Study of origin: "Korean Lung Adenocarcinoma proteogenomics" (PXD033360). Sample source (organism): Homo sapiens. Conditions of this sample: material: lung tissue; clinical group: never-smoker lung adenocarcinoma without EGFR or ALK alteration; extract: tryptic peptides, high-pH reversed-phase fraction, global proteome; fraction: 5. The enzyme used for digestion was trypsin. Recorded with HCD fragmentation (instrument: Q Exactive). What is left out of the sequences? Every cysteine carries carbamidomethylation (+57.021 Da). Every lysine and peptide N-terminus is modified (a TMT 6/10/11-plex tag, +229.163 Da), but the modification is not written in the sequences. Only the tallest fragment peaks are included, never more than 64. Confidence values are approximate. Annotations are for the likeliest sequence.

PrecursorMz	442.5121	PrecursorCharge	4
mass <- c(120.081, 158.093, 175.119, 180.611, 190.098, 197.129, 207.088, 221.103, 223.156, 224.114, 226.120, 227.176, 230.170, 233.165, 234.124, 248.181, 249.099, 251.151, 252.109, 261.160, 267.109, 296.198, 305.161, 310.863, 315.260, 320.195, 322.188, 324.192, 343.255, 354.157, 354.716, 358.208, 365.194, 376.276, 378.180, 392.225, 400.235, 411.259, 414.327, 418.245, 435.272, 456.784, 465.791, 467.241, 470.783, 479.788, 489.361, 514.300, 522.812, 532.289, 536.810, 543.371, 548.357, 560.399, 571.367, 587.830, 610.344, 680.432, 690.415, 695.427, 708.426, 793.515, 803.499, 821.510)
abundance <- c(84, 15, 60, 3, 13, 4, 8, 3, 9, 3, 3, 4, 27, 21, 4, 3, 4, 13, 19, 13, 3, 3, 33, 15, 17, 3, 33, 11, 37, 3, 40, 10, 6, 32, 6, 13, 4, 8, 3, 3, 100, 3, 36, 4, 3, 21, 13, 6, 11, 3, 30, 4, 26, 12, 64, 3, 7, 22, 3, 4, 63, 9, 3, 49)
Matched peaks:
mz,ion
175.119,y1
322.188,y2
435.272,y3
548.357,y4
695.427,y5
343.255,b1
571.367,b3
708.426,b4
354.716,b4++
821.510,b5
411.259,b5++
479.788,b6++
320.195,b6+++
536.810,b7++
358.208,b7+++
610.344,b8++
158.093,y1-NH3
305.161,y2-NH3
418.245,y3-NH3
690.415,b4-H2O
803.499,b5-H2O
470.783,b6-H2O++
315.260,a1
414.327,a2
543.371,a3
680.432,a4
793.515,a5
223.156,int(HL-CO)
224.114,int(HN-CO)
227.176,int(IL)
233.165,int(FI-CO)
249.099,int(EH-H2O)
251.151,int(HL)
252.109,int(HN)
261.160,int(FI)
267.109,int(EH)
365.194,int(LHN)
120.081,imm. F
230.170,whole tag
Candidates, best first:
* LVEHLHNFILFR (firm)
Chemical formula: C82[13C]4H132N21[15N]O18 | Theoretical neutral mass: 1766.0194 Da | Matched intensity: 80% | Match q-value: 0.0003 | From protein: ATP-binding cassette sub-family D member 3 (ABCD3, P28288) | Protein positions: 299-310 | Observed mass: 1766.019 Da